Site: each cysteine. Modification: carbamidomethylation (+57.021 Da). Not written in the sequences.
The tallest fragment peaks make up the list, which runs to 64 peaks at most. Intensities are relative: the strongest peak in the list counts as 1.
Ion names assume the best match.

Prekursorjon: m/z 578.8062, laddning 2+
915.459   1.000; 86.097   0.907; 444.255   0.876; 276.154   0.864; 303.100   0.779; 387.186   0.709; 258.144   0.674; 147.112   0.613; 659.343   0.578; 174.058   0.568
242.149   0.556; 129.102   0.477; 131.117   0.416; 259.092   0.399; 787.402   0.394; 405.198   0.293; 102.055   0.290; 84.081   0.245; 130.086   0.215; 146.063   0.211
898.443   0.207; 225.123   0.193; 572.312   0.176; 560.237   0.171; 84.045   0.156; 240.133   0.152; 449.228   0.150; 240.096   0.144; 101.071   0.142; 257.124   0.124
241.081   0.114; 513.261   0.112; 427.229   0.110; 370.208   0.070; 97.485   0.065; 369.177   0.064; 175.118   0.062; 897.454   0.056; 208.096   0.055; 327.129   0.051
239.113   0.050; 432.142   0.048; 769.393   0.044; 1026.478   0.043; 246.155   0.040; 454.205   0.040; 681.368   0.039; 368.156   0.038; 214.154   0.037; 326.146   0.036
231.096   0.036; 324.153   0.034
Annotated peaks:
| m/z | ion |
|---|---|
| 175.12 | y1 |
| 246.16 | y2 |
| 444.26 | y4 |
| 572.31 | y5 |
| 659.34 | y6 |
| 787.40 | y7 |
| 915.46 | y8 |
| 242.15 | b2 |
| 370.21 | b3 |
| 427.23 | y4-NH3 |
| 769.39 | y7-H2O |
| 897.45 | y8-H2O |
| 449.23 | y8-H2O++ |
| 513.26 | y9-H2O++ |
| 225.12 | b2-NH3 |
| 214.15 | a2 |
| 257.12 | int. QQ |
| 84.05 | immonium Q-NH3 |
| 86.10 | immonium L/I |
| 101.07 | immonium Q |
Peptide candidates:
- LQQQSQPTAR [0.99]
Elemental formula: C47H81N17O17 | Share of listed intensity explained: 42% | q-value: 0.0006

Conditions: Species listed for the study: Macaca mulatta and Rattus norvegicus. Proteolytic enzyme: trypsin. Measurements were performed with Q Exactive as the instrument.